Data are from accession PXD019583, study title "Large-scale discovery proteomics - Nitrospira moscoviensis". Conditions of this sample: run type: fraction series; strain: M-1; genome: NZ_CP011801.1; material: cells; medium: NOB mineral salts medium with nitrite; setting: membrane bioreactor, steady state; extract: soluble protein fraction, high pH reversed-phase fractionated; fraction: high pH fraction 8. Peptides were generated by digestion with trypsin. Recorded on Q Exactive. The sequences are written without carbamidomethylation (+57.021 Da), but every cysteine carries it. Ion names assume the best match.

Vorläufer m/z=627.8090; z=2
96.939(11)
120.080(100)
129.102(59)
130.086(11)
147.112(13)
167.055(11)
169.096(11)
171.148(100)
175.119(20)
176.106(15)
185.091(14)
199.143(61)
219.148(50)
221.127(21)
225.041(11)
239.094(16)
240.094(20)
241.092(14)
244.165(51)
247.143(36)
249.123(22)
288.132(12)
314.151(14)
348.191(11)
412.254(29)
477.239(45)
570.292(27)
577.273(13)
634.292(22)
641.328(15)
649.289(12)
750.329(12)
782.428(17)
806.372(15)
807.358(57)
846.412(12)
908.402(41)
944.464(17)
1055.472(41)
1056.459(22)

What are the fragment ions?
{"175.12": "y1", "577.27": "y5", "634.29": "y6", "806.37": "y8", "247.14": "b2", "348.19": "b3", "570.29": "y6-CH4SO", "219.15": "a2", "120.08": "F immonium"}

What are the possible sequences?
VFTTTAGPGTM[+15.9949]R (probable)
Probably mixed in: VVFTGTGDGGTSR/2 at m/z 627.31, with b2 199.14, y5 477.24, y7 649.29, y8 750.33, y9 807.36, y10 908.40, y11 1055.47